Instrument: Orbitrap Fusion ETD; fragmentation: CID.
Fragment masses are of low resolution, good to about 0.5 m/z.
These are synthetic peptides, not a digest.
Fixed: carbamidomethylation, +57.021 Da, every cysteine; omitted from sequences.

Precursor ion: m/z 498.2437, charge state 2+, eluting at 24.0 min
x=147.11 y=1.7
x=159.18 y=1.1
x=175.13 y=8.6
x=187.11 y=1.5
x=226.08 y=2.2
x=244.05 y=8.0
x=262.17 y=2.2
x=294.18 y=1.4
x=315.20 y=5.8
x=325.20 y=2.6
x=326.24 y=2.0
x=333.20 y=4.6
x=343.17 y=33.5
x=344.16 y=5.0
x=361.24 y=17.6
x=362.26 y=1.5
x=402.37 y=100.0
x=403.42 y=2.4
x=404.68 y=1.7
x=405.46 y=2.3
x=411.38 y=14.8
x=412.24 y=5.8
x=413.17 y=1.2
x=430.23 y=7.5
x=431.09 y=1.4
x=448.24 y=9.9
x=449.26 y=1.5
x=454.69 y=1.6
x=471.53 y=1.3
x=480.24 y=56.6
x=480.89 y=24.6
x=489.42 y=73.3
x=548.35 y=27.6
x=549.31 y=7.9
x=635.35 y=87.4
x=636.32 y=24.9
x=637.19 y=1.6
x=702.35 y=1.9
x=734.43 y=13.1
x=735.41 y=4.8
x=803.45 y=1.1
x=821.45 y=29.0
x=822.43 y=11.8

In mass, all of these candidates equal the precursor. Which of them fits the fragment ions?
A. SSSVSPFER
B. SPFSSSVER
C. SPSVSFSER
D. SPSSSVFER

Answer: A
b and y ions with a match: 10 for A, 4 for B, 4 for C and 5 for D.

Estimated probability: 99%
Interpreted peaks:
| m/z | ion |
|---|---|
| 402.37 | y7-18^2 |
| 635.35 | y5 |
| 489.42 | prec-18^2 |
| 343.17 | b4-18 |
| 821.45 | y7 or b8 |
| 548.35 | y4 |
| 636.32 | y5 13C |
| 361.24 | b4 |
| 411.38 | y7^2 |
| 734.43 | y6 |
| 448.24 | b5 |
| 175.13 | b2 or y1 |
| 244.05 | b3-18 |
| 549.31 | y4 13C |
| 430.23 | b5-18 |
| 735.41 | y6 13C |
| 333.20 | a4 |
| 262.17 | b3 |
| 449.26 | b5 13C |
| 362.26 | b4 13C |
| 431.09 | b5-18 13C |